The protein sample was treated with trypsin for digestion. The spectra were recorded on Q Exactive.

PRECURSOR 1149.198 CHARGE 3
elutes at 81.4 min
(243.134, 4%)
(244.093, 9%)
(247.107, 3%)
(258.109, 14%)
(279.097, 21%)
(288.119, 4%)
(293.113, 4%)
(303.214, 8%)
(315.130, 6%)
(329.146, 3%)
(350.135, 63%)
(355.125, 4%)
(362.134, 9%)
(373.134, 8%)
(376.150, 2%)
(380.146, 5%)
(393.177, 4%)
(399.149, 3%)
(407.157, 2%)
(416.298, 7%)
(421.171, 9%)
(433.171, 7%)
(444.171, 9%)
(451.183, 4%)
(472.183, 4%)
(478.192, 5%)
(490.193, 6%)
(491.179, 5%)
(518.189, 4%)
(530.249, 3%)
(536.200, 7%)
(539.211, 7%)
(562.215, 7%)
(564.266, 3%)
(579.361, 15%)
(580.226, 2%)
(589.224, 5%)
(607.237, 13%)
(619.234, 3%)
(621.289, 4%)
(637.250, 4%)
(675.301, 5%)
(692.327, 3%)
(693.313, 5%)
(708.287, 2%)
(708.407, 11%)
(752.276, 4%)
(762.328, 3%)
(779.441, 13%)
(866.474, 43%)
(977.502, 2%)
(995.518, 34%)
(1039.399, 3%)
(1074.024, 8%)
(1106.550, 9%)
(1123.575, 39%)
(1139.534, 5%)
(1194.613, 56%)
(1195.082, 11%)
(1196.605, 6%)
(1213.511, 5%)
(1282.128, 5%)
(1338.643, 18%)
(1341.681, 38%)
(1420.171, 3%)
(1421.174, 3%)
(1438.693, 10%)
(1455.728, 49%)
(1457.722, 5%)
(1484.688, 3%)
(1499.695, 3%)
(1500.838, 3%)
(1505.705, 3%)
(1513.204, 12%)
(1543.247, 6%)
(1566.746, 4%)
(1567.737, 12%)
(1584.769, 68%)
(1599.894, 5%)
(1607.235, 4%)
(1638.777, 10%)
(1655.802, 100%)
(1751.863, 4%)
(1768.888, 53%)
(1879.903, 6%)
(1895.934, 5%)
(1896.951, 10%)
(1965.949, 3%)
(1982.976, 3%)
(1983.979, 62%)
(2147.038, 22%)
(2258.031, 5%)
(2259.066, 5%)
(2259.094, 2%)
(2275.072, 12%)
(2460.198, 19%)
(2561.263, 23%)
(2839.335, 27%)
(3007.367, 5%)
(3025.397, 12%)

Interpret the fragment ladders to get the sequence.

Given a precursor m/z of 1149.198 and a charge of 3+, the neutral mass equals 3444.572 Da.

y ladder as read from the C-terminus, with water plus a proton (19.018) as the base:
y2 303.214: +284.196 = a gap that may be K + R (this step gives no order)
y3 416.298: +113.084 = L/I
y4 579.361: +163.063 = Y
y5 708.407: +129.046 = E
y6 779.441: +71.034 = A
y7 866.474: +87.033 = S
y8 995.518: +129.044 = E
y9 1123.575: +128.057 = Q
y10 1194.613: +71.038 = A
y11 1341.681: +147.068 = F
y12 1455.728: +114.047 = N
y13 1584.769: +129.041 = E
y14 1655.802: +71.033 = A
y15 1768.888: +113.086 = L/I
y16 1896.951: +128.063 = Q
y17 1983.979: +87.028 = S
y18 2147.038: +163.059 = Y
y? 2460.198: +313.160 = an unresolved gap
y? 2561.263: +101.065 = T
y? 2839.335: +278.072 = a gap that may be D + Y, or M + M(+15.99) (this step gives no order)
y? 3025.397: +186.062 = a gap that may be W, or A + D, or E + G (this step gives no order)
Spacing between the final y ion and MH+: 420.18 = an unresolved gap

b-ion ladder, read starting at the N-terminus, from a single proton (1.007):
b? 350.135: +349.128 = a gap that may be W + Y (this step gives no order)
b? 421.171: +71.036 = A
b? 478.192: +57.021 = G
b? 607.237: +129.045 = E

What the steps support is {349.128}AGE{278.072}T{313.160}YSQLAENFAQESAEYL{284.196}; they leave the rest open. L = Leu or Ile.

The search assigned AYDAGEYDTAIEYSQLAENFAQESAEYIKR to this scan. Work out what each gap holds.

349.128: AYD, 349.127 by calculation
278.072: YD, 278.090 by calculation
313.160: AIE, 313.164 by calculation
284.196: KR, 284.196 by calculation
Calculated mass 3444.563 Da; observed 3444.572 Da.

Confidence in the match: 99%
Fragment assignments:
y2 +KR	303.214
y3 +I	416.298
y4 +Y	579.361
y5 +E	708.407
y6 +A	779.441
y7 +S	866.474
y8 +E	995.518
y9 +Q	1123.575
y10 +A	1194.613
y11 +F	1341.681
y12 +N	1455.728
y13 +E	1584.769
y14 +A	1655.802
y15 +L	1768.888
y16 +Q	1896.951
y17 +S	1983.979
y18 +Y	2147.038
y18(2+)	1074.024
y20(2+) +IE	1195.082
y21 +A	2460.198
y22 +T	2561.263
y23(2+) +D	1338.643
y24 +Y	2839.335
y24(2+)	1420.171
y25(2+) +E	1484.688
y26 +G	3025.397
y26(2+)	1513.204
b3 +AYD	350.135
b4 +A	421.171
b5 +G	478.192
b6 +E	607.237
y8-H2O	977.502
y9-NH3	1106.550
y12-NH3	1438.693
y13-H2O	1566.746
y13-NH3	1567.737
y14-NH3	1638.777
y15-NH3	1751.863
y16-NH3	1879.903
y19-NH3	2259.066
b6-H2O	589.224
b10-H2O	1039.399
a4	393.177
IE internal	243.134
EN internal	244.093
QE internal	258.109
YD internal	279.097
DTA internal	288.119
EY internal	293.113
AEN internal	315.130
AQE internal	329.146
YDT-H2O internal	362.134
DAGE internal	373.134
YDT internal	380.146
YDAG internal	407.157
YDTA internal	451.183